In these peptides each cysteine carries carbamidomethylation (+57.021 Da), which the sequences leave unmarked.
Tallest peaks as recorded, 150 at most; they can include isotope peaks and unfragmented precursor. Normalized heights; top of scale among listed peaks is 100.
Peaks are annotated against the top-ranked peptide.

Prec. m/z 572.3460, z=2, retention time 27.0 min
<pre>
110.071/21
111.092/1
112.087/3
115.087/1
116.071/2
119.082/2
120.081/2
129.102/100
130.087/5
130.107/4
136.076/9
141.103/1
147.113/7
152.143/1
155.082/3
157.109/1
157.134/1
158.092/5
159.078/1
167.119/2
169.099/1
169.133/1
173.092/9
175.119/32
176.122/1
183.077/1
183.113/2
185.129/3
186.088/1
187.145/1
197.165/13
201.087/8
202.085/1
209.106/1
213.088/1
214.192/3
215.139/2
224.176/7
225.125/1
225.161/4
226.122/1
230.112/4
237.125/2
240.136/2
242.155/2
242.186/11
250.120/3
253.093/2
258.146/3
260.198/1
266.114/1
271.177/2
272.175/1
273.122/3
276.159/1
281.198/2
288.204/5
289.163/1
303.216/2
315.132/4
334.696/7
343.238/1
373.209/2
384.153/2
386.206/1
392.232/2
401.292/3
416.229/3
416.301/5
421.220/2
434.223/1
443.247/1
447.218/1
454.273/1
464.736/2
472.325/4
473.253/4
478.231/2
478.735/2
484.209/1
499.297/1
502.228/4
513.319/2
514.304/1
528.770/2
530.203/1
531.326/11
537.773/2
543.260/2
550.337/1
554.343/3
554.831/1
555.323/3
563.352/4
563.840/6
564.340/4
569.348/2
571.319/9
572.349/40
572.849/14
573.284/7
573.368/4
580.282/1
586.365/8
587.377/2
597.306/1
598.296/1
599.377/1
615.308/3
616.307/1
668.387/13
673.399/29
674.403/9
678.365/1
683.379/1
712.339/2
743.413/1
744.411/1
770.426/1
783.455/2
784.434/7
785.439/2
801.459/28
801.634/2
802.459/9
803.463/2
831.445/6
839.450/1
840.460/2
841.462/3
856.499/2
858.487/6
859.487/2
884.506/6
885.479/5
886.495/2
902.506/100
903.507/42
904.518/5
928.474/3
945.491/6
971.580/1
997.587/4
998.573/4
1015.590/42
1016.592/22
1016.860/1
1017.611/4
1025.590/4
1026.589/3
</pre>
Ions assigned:
mz,ion
175.12,y1+ +R
288.20,y2+ +L
401.29,y3+ +I
472.33,y4+ +A
586.37,y5+ +N
673.40,y6+ +S
801.46,y7+ +Q
902.51,y8+ +T
1015.59,y9+ +L
242.19,b2+ +KL
343.24,b3+ +T
157.11,y1-H2O+
158.09,y1-NH3+
271.18,y2-NH3+
783.46,y7-H2O+
784.43,y7-NH3+
392.23,y7-H2O++
885.48,y8-NH3+
443.25,y8-NH3++
997.59,y9-H2O+
499.30,y9-H2O++
224.18,b2-H2O+
225.16,b2-NH3+
214.19,a2+
572.35,p++
157.13,internal-AI-CO
185.13,internal-AI
186.09,internal-NA
187.15,internal-LT-CO
215.14,internal-LT
230.11,internal-TQ
273.12,internal-SNA
386.21,internal-SNAI
112.09,imm. R-NH3
176.12,y1+ isotope
572.85,p++ isotope
674.40,y6+ isotope
785.44,y7-NH3+ isotope
802.46,y7+ isotope
803.46,y7+ 2nd isotope
903.51,y8+ isotope
904.52,y8+ 2nd isotope
1016.59,y9+ isotope
Peptide call: KLTQSNAILR (50%) or KITQSNAILR (50%)
The sequence fits with Ile and with Leu.
Neutral mass: 1142.677 Da

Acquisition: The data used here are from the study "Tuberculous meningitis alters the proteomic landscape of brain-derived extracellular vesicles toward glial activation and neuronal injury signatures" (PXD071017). Source organism: Oryctolagus cuniculus. Recorded for this sample: material: brain-derived extracellular vesicles. The protein sample was treated with trypsin for digestion. Data were collected on Orbitrap Exploris 240.